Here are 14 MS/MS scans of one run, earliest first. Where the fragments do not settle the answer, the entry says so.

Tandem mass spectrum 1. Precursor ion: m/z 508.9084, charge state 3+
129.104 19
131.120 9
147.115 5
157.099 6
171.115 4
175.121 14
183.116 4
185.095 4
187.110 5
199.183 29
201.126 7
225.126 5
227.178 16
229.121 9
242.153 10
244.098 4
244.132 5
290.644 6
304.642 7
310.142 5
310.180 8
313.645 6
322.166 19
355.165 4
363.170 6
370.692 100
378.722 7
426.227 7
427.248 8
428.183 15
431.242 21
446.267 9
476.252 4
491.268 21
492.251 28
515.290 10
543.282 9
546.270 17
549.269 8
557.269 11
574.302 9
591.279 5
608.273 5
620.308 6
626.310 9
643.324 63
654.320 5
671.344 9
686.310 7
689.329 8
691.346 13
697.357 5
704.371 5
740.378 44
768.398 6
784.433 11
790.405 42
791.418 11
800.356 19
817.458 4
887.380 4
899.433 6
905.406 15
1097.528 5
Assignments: a2 at 157.10 | y1 at 175.12 | b2 at 185.10 | y3 at 426.23 | b4 at 428.18 | y9^2 at 549.27 | y4 at 557.27 | b6-H2O at 608.27 | y5 at 686.31 | y6 at 800.36 | y7 at 899.43 | y9 at 1097.53
Ranked matches:
1. PSDQPTVNEMNHR - 0.90
Elemental formula: C61H97N21O23S | Precursor neutral mass: 1523.703 Da

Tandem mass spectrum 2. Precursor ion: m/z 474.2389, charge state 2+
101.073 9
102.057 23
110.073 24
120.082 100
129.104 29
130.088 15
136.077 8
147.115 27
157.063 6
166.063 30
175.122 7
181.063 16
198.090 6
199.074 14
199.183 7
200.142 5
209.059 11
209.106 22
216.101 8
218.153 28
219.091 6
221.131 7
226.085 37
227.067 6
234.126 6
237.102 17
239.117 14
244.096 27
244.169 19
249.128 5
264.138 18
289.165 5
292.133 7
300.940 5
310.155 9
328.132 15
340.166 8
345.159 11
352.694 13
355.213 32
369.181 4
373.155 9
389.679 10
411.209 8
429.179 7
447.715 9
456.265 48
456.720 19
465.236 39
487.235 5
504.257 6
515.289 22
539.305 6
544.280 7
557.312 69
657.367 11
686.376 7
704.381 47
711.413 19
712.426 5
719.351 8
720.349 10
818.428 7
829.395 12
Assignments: a1 at 102.06 | imm H at 110.07 | imm F at 120.08 | y1-H2O at 129.10 | y1-NH3 at 130.09 | y1 at 147.12 | y2-H2O at 200.14 | HA internal at 209.11 | a2 at 216.10 | y2 at 218.15 | FT-CO internal at 221.13 | b2-H2O at 226.09 | b2-NH3 at 227.07 | TH internal at 239.12 | b2 at 244.10 | FT internal at 249.13 | THA internal at 310.16 | TTH internal at 340.17 | y6^2 at 352.69 | y3 at 355.21 | b3-H2O at 373.16 | y4 at 456.27 | precursor-H2O^2 at 465.24 | FTTH internal at 487.24 | y5-H2O at 539.31 | y5 at 557.31 | y6-H2O at 686.38 | y6 at 704.38 | y7 at 818.43
Ranked matches:
1. ENFTTHAK - 0.99
Elemental formula: C41H62N12O14 | Precursor neutral mass: 946.463 Da

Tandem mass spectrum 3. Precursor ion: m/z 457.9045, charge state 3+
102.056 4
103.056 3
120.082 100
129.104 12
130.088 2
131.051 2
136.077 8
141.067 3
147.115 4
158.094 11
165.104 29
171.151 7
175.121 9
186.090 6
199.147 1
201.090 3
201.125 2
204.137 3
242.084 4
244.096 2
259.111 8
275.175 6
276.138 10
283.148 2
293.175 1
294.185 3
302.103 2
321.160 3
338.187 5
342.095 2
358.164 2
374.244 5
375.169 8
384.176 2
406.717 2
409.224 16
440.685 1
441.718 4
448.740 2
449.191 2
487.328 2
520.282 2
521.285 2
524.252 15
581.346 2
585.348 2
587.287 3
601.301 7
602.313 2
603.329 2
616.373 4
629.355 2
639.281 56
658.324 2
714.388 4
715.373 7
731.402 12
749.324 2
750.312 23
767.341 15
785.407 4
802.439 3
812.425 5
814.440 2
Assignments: imm E at 102.06 | b2-H2O^2 at 120.08 | y1-NH3 at 158.09 | y3^2 at 165.10 | y1 at 175.12 | y5 at 587.29 | b6 at 601.30 | y6 at 658.32 | b7 at 714.39
Ranked matches:
1. KQASDAIAEEAT[-18.0106]R - 0.20
2. KQASDAIAE[-18.0106]EATR - 0.10
3. KQASDAIAEE[-18.0106]ATR - 0.10
Precursor neutral mass: 1370.692 Da

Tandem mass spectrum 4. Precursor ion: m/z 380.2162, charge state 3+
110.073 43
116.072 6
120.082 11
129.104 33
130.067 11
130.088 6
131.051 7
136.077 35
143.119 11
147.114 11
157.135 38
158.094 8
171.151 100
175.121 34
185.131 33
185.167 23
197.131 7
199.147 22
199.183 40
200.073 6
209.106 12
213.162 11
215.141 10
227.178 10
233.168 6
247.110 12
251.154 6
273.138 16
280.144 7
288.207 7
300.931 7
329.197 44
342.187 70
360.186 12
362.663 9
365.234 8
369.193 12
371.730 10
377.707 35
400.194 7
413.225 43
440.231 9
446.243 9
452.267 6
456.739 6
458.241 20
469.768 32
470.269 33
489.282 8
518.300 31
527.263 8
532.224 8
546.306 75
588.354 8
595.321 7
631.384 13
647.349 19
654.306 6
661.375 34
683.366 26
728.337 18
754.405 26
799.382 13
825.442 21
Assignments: imm H at 110.07 | y1-H2O at 129.10 | y1-NH3 at 130.09 | y1 at 147.11 | a2 at 199.18 | b2 at 227.18 | y7^2 at 400.19 | y8^2 at 456.74 | y4 at 527.26 | y6 at 728.34 | y7 at 799.38
Ranked matches:
1. LILASNN[+0.9840]QHK - 0.45
2. LILASNNQ[+0.9840]HK - 0.15
Precursor neutral mass: 1137.627 Da

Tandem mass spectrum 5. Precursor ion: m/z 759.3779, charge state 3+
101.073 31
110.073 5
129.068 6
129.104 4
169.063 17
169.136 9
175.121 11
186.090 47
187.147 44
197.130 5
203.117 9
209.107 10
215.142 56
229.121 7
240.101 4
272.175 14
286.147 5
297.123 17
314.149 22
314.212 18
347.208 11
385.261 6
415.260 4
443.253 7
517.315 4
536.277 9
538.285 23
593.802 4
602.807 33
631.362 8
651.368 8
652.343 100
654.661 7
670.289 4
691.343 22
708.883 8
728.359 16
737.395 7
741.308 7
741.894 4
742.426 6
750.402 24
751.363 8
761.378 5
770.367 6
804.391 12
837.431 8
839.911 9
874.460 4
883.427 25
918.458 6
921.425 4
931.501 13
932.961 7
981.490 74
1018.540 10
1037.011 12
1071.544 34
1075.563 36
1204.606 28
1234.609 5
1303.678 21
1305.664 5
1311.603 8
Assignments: imm Q at 101.07 | imm H at 110.07 | b2-NH3 at 169.06 | y1 at 175.12 | b2 at 186.09 | y2 at 272.18 | b3-NH3 at 297.12 | b3 at 314.15 | y3 at 385.26 | y9^2 at 536.28 | y5 at 651.37 | y18^3 at 654.66 | y14^2 at 804.39 | y7 at 837.43 | y15^2 at 839.91 | y16^2 at 883.43 | y17^2 at 932.96 | y18^2 at 981.49 | y19-NH3^2 at 1037.01 | y9 at 1071.54 | y10 at 1234.61
Ranked matches:
1. GQQPVSASSQAYPHGEHEIPR at M+1 - 0.99
Elemental formula: C97H147N31O33 | Precursor neutral mass: 2275.112 Da (M+1 peak)

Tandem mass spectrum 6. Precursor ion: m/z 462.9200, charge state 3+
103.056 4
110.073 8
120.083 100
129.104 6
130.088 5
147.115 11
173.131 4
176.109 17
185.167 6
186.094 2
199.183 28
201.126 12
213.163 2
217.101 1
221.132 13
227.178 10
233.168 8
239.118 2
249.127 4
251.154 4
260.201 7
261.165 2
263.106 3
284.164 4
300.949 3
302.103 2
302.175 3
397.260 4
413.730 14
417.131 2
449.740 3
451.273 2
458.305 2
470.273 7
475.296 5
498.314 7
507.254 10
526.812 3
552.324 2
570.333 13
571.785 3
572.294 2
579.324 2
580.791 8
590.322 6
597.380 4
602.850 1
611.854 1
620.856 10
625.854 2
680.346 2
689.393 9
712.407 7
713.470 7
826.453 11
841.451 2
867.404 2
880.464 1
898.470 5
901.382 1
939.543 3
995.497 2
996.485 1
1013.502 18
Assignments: imm F at 120.08 | y1-H2O at 129.10 | y1-NH3 at 130.09 | y1 at 147.12 | a2 at 199.18 | b2 at 227.18 | LF-CO internal at 233.17 | y2 at 260.20 | LF internal at 261.17 | DGE internal at 302.10 | y10^2 at 507.25 | y11-H2O^2 at 571.79 | y11^2 at 580.79 | b6-H2O at 597.38 | b7 at 712.41 | b8 at 826.45 | y10-H2O at 995.50 | y10-NH3 at 996.49 | y10 at 1013.50
Ranked matches:
1. LLFGIAD[-18.0106]NDGEIK - 0.55
2. LLFGIADND[-18.0106]GEIK - 0.15
3. LLFGIADNDGE[-18.0106]IK - 0.05
Precursor neutral mass: 1385.738 Da

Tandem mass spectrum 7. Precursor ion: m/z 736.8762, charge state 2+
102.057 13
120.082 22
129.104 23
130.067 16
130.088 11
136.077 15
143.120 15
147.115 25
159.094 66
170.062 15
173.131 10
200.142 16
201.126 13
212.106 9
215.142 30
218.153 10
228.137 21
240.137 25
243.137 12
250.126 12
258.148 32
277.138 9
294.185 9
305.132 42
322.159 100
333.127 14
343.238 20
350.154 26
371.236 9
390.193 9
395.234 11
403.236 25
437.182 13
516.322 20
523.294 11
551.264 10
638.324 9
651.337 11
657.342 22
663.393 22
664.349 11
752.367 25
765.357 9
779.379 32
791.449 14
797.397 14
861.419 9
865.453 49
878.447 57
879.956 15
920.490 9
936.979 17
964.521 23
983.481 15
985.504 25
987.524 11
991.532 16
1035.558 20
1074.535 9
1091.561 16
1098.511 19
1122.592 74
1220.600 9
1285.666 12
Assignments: imm F at 120.08 | y1-H2O at 129.10 | y1-NH3 at 130.09 | imm Y at 136.08 | y1 at 147.12 | imm W at 159.09 | SAV-H2O internal at 240.14 | SAV internal at 258.15 | y2 at 294.19 | a2 at 322.16 | b2 at 350.15 | SAVL internal at 371.24 | y3 at 395.23 | y4 at 523.29 | y5 at 638.32 | y6 at 752.37 | y7 at 865.45 | y8 at 964.52 | y9 at 1035.56 | y10 at 1122.59 | y11 at 1285.67
Ranked matches:
1. WYSAVLNDQTFK at M+1 - 0.99
Elemental formula: C69H98N16O20 | Precursor neutral mass: 1471.738 Da (M+1 peak)

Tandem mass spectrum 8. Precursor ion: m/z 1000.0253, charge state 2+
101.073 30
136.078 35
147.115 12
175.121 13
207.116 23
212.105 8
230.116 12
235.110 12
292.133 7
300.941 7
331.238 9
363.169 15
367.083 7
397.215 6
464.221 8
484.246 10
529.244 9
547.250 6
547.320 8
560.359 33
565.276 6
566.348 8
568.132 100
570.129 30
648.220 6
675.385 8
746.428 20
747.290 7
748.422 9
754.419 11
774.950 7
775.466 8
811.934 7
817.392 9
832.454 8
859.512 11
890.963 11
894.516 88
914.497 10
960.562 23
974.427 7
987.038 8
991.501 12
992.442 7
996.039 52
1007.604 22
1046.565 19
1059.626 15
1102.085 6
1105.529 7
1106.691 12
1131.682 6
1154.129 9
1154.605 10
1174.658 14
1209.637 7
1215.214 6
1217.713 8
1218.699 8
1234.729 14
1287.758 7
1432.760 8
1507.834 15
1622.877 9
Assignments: imm Q at 101.07 | imm Y at 136.08 | y1 at 147.12 | y3 at 331.24 | y5 at 547.32 | y15^2 at 774.95 | y16^2 at 832.45 | y8 at 894.52 | b10-H2O at 974.43 | precursor-NH3^2 at 991.50 | b10 at 992.44 | y9 at 1007.60 | b11 at 1105.53 | y11-NH3 at 1217.71 | y11 at 1234.73
Ranked matches:
1. GDYN[+0.9840]GGTVQVIPHITDAIK - 0.85
Elemental formula: C88H139N23O30 | Precursor neutral mass: 1998.036 Da

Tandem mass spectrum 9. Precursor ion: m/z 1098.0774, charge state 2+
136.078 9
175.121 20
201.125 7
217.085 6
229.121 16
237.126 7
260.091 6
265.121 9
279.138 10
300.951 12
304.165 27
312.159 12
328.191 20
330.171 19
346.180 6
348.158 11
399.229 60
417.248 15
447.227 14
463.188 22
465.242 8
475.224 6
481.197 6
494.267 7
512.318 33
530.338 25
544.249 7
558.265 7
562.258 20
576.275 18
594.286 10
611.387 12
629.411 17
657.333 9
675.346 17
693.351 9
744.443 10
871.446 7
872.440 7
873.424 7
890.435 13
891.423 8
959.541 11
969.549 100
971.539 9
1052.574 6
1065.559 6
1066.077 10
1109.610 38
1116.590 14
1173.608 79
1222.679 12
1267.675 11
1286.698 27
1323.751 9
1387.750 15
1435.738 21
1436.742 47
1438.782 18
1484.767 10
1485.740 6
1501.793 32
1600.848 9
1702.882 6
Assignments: imm Y at 136.08 | y1 at 175.12 | a2 at 201.13 | DT internal at 217.09 | b2 at 229.12 | TY-CO internal at 237.13 | TY internal at 265.12 | y2 at 304.17 | b3-H2O at 312.16 | DVL internal at 328.19 | b3 at 330.17 | y3 at 417.25 | TYTV internal at 465.24 | b4-H2O at 475.22 | DTYT internal at 481.20 | y4 at 530.34 | b5-H2O at 576.28 | b5 at 594.29 | y5-H2O at 611.39 | y5 at 629.41 | b6-H2O at 675.35 | b6 at 693.35 | y6 at 744.44 | b8-H2O at 890.44 | b8-NH3 at 891.42 | y8 at 969.55 | y10-CH4SO at 1109.61 | y9 at 1116.59 | y10 at 1173.61 | y11 at 1286.70 | y12-CH4SO at 1323.75 | y12 at 1387.75 | y13-NH3 at 1484.77 | y13 at 1501.79 | y14 at 1600.85
Ranked matches:
1. IDTYTVNTIGM[+15.9949]PQDVLIER at M+1 - 0.99
Elemental formula: C95H156N24O33S | Precursor neutral mass: 2194.140 Da (M+1 peak)

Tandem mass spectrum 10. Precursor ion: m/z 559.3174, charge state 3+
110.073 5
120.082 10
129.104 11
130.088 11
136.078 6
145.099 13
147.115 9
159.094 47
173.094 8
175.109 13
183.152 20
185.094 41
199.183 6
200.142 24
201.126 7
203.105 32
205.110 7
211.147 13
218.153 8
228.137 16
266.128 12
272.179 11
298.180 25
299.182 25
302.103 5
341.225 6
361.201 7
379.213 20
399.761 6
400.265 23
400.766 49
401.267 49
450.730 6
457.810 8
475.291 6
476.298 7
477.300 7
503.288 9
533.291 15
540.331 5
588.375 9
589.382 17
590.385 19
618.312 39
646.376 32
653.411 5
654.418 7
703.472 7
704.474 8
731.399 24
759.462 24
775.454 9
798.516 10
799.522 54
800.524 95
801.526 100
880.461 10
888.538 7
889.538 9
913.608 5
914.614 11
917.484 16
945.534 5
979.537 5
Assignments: imm H at 110.07 | y1-H2O at 129.10 | y1-NH3 at 130.09 | y1 at 147.12 | imm W at 159.09 | y2-H2O at 200.14 | y2-NH3 at 201.13 | y2 at 218.15 | b2 at 266.13 | N[+0.9840]GE internal at 302.10 | b3-H2O at 361.20 | b3 at 379.21 | y8-NH3^2 at 450.73 | y5 at 503.29 | b5 at 533.29 | y6 at 618.31 | b6 at 646.38 | y7 at 731.40 | b7 at 759.46 | y8 at 917.48 | b8 at 945.53
Ranked matches:
1. HQIPGLIWIN[+0.9840]GEVAK - 0.99
Elemental formula: C78H122N20O21 | Precursor neutral mass: 1674.930 Da

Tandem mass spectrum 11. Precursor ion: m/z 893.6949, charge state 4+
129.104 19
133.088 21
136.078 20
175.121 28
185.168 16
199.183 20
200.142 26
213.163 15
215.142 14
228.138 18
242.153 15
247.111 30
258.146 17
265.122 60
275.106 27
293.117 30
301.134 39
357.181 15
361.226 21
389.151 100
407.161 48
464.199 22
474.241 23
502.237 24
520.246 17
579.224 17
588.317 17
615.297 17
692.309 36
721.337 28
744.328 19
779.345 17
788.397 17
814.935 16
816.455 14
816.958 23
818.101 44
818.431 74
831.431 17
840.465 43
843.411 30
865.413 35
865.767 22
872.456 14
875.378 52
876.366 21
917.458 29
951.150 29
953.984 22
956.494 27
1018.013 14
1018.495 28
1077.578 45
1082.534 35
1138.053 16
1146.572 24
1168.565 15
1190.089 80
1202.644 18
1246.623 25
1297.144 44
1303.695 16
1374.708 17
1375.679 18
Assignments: imm Y at 136.08 | y1 at 175.12 | a2 at 265.12 | b2-H2O at 275.11 | b2 at 293.12 | NLE internal at 357.18 | b3-H2O at 389.15 | b3 at 407.16 | b4-H2O at 502.24 | b4 at 520.25 | y5 at 588.32 | y7 at 788.40 | y14^2 at 814.94 | y15^2 at 872.46 | y16^2 at 953.98 | y17^2 at 1018.01 | y18^2 at 1082.53 | y19-NH3^2 at 1138.05 | y19^2 at 1146.57 | y20^2 at 1190.09 | y21^2 at 1246.62 | y22^2 at 1297.14
Ranked matches:
1. EYNLEATGVTLSQEQYDFVSHKIEAEGLQDR at M+2 - 0.90
Elemental formula: C155H237N41O56 | Precursor neutral mass: 3570.750 Da (M+2 peak)

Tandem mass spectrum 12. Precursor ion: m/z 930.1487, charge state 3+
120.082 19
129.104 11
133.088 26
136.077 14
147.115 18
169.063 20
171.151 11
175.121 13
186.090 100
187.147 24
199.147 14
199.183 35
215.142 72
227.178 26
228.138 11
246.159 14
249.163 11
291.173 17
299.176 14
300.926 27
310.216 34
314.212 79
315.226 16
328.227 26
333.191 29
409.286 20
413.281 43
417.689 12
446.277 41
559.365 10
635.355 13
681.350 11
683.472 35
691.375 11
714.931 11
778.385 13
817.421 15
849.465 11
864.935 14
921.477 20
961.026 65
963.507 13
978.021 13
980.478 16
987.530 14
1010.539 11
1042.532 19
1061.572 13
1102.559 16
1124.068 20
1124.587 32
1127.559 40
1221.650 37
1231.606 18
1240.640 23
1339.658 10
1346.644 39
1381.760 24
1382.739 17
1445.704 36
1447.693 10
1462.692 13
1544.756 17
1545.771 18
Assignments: y1-H2O at 129.10 | imm Y at 136.08 | y1 at 147.12 | b2-NH3 at 169.06 | b2 at 186.09 | b3 at 299.18 | y12^2 at 691.38 | y7 at 849.47 | y15^2 at 864.94 | y16^2 at 921.48 | y8 at 963.51 | y17^2 at 978.02 | y18-CH4SO^2 at 1010.54 | y18^2 at 1042.53 | y19^2 at 1124.07 | y12 at 1381.76
Ranked matches:
1. GQLNQYELLESMPHAINPMLM[+15.9949]TLK at M+1 - 0.55
2. GQLNQYELLESMPHAINPM[+15.9949]LMTLK at M+1 - 0.30
Precursor neutral mass: 2787.424 Da (M+1 peak)

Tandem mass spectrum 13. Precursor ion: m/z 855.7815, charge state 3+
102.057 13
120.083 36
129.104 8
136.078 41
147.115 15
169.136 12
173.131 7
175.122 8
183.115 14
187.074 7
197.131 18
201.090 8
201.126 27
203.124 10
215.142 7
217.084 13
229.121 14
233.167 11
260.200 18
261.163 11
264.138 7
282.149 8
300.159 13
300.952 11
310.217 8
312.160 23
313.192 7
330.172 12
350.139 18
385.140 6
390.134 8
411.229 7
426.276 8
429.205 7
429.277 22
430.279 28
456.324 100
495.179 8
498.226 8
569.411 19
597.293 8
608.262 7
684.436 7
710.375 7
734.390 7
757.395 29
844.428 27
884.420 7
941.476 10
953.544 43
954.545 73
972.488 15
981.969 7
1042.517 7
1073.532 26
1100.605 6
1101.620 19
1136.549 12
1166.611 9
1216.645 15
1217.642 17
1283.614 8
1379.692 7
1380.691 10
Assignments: imm E at 102.06 | imm F at 120.08 | y1 at 175.12 | a2 at 203.12 | y13-H2O^2 at 734.39 | y6 at 757.40 | y7 at 844.43 | y8 at 972.49 | y9 at 1073.53
Ranked matches:
1. MVTEGITSLFPTTITQSPENIER at M+1 - 0.60
Precursor neutral mass: 2564.323 Da (M+1 peak)

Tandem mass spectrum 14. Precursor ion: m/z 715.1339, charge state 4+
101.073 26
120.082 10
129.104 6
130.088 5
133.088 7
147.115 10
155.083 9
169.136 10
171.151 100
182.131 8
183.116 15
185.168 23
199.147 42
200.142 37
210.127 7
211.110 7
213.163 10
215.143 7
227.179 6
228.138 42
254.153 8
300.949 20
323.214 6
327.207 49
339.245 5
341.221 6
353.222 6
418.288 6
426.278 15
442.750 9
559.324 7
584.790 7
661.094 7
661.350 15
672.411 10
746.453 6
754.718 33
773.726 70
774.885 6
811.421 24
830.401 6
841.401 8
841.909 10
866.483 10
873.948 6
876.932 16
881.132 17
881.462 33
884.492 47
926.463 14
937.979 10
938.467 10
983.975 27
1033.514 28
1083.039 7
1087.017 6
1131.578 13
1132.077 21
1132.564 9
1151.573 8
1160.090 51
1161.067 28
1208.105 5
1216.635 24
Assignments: imm Q at 101.07 | imm F at 120.08 | y1-H2O at 129.10 | y1-NH3 at 130.09 | y1 at 147.12 | GP internal at 155.08 | a2 at 171.15 | VI-CO internal at 185.17 | b2 at 199.15 | VQ-CO internal at 200.14 | VI internal at 213.16 | VQ internal at 228.14 | GPV internal at 254.15 | b3 at 327.21 | QVI internal at 341.22 | GPVV internal at 353.22 | b4 at 426.28 | y8^2 at 442.75 | y5 at 559.32 | y6 at 672.41 | y15^2 at 841.40 | y15^2 M+1 at 841.91 | y8-H2O at 866.48 | y16^2 at 876.93 | y8 at 884.49 | y17^2 at 926.46 | y18^2 at 983.98 | y19^2 at 1033.51 | y20^2 at 1083.04 | y21^2 at 1131.58 | y21^2 M+1 at 1132.08 | y22-NH3^2 at 1151.57 | y22^2 at 1160.09 | y23-NH3^2 at 1208.11 | y23^2 at 1216.64
Ranked matches:
1. VVQVIGPVVDVAFEAGQQVPDINNALK and a calcium ion in place of two protons (+37.947 Da), position not fixed by the fragments - 0.90
Precursor neutral mass: 2856.506 Da

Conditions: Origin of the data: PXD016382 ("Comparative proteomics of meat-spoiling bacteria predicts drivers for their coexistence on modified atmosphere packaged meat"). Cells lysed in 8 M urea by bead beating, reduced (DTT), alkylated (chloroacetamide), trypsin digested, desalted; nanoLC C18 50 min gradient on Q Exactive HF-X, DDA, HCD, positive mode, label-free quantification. Recorded for this sample: material: bacterial cells; medium: meat simulation medium; time: exponential growth phase. Peptides were produced with trypsin as the protease. Measured on Q Exactive HF-X (HCD).